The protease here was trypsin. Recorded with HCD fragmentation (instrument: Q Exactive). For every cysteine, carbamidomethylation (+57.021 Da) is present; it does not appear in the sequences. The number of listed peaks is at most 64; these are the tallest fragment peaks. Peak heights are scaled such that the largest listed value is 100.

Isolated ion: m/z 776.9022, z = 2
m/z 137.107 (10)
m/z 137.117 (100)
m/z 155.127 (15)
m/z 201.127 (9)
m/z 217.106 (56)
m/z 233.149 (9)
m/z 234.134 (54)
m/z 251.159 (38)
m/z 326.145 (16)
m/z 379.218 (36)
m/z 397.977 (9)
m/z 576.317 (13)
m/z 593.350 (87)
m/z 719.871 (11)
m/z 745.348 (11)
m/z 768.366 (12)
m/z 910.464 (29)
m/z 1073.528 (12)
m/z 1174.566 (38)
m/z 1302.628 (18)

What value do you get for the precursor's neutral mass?
1551.790 Da, found by subtracting 1.00728 from the m/z and multiplying the difference by 2.

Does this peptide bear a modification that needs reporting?
Yes: a heavy SILAC label on K2 and a heavy SILAC label on K13.

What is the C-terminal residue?
K, that is, lysine.

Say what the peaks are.
y1-18 = 137.117, y1 = 155.127, b2-18 = 233.149, b2-17 = 234.134, b2 = 251.159, internal PNN = 326.145, b3 = 379.218, y5-17 = 576.317, y5 = 593.350, y12(2+) = 719.871, y8 = 910.464, y9 = 1073.528, y10 = 1174.566, y11 = 1302.628

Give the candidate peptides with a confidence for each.
NK[Label:13C(6)15N(2)]QTYSTEPNNLK[Label:13C(6)15N(2)]
Estimated confidence: confident
Other contenders: none found